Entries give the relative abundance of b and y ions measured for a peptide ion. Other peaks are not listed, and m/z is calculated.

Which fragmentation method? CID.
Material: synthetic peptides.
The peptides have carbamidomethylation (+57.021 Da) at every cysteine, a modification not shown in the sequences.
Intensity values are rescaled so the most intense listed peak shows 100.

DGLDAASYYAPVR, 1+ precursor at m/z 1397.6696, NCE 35
605.341=1 "y5"
768.404=2 "y6"
855.436=2 "y7"
926.473=2 "y8"
997.510=93 "y9"
1112.537=3 "y10"
1225.621=1 "y11"
1282.643=100 "y12"

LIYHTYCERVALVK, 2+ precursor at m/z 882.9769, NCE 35
359.265=4 "y3"
430.302=4 "y4"
527.298=8 "b4"
529.371=5 "y5"
540.745=2 "b8 2+"
569.308=1 "y9 2+"
618.795=7 "b9 2+"
619.832=2 "y10 2+"
628.345=11 "b5"
668.329=11 "b10 2+"
685.472=11 "y6"
688.361=22 "y11 2+"
703.848=41 "b11 2+"
760.390=85 "b12 2+"
769.893=53 "y12 2+"
791.409=5 "b6"
809.924=100 "b13 2+"
814.515=8 "y7"
826.435=9 "y13 2+"
951.439=3 "b7"
974.545=14 "y8"
1080.482=7 "b8"
1137.609=23 "y9"
1236.583=3 "b9"
1238.656=27 "y10"
1335.651=4 "b10"
1375.715=5 "y11"
1406.688=6 "b11"
1519.773=6 "b12"
1538.778=3 "y12"
1618.841=3 "b13"

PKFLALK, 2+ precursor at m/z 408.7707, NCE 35
147.113=9 "y1"
226.155=23 "b2"
260.197=5 "y2"
331.234=8 "y3"
360.244=7 "y6 2+"
373.223=6 "b3"
444.318=10 "y4"
486.307=4 "b4"
557.345=8 "b5"
591.386=100 "y5"
670.429=25 "b6"
719.481=20 "y6"

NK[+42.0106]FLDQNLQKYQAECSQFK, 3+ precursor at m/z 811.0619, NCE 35
285.156=10 "b2"
294.181=1 "y2"
394.701=3 "b6 2+"
422.240=1 "y3"
432.224=10 "b3"
509.272=3 "y4"
545.308=4 "b4"
580.756=2 "y9 2+"
636.341=4 "b10 2+"
644.803=9 "y10 2+"
660.335=4 "b5"
669.302=7 "y5"
708.832=5 "y11 2+"
717.872=10 "b11 2+"
765.375=4 "y12 2+"
781.902=15 "b12 2+"
788.394=3 "b6"
798.345=11 "y6"
822.396=3 "y13 2+"
869.382=23 "y7"
881.942=3 "b14 2+"
886.425=10 "y14 2+"
902.437=2 "b7"
943.939=22 "y15 2+"
961.957=3 "b15 2+"
997.441=11 "y8"
1000.481=35 "y16 2+"
1005.473=3 "b16 2+"
1015.521=3 "b8"
1069.502=4 "b17 2+"
1074.015=100 "y17 2+"
1143.579=13 "b9"
1160.504=6 "y9"
1271.674=1 "b10"
1434.738=1 "b11"

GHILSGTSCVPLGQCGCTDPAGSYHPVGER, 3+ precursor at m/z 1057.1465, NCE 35
308.172=7 "b3"
361.183=4 "y3"
377.198=1 "b8 2+"
421.256=7 "b4"
457.213=3 "b9 2+"
460.251=3 "y4"
472.733=2 "y8 2+"
501.244=3 "y9 2+"
508.288=7 "b5"
536.762=1 "y10 2+"
557.304=28 "y5"
565.309=3 "b6"
585.289=35 "y11 2+"
640.327=1 "b13 2+"
642.802=4 "y12 2+"
666.357=6 "b7"
693.326=5 "y13 2+"
694.363=11 "y6"
704.356=2 "b14 2+"
753.389=4 "b8"
773.341=2 "y14 2+"
784.371=2 "b15 2+"
801.852=5 "y15 2+"
812.882=3 "b16 2+"
857.426=8 "y7"
881.867=8 "y16 2+"
892.897=2 "b17 2+"
913.420=5 "b9"
943.421=3 "b18 2+"
944.458=4 "y8"
945.897=3 "y17 2+"
974.407=13 "y18 2+"
1000.935=9 "b19 2+"
1001.480=13 "y9"
1012.488=48 "b10"
1030.949=10 "y19 2+"
1049.461=3 "b20 2+"
1072.517=2 "y10"
1079.476=95 "y20 2+"
1084.980=2 "b21 2+"
1113.490=2 "b22 2+"
1129.010=18 "y21 2+"
1157.006=4 "b23 2+"
1169.570=63 "y11"
1209.025=20 "y22 2+"
1222.625=4 "b12"
1238.538=6 "b24 2+"
1252.541=21 "y23 2+"
1279.646=2 "b13"
1284.597=5 "y12"
1303.065=23 "y24 2+"
1307.068=28 "b25 2+"
1331.576=62 "y25 2+"
1355.594=2 "b26 2+"
1375.092=100 "y26 2+"
1385.644=4 "y13"
1405.128=4 "b27 2+"
1407.705=4 "b14"
1431.634=89 "y27 2+"
1433.639=3 "b28 2+"
1488.176=50 "y28 2+"
1498.160=8 "b29 2+"
1545.675=2 "y14"
1567.736=2 "b15"
1602.697=4 "y15"
1947.807=2 "y18"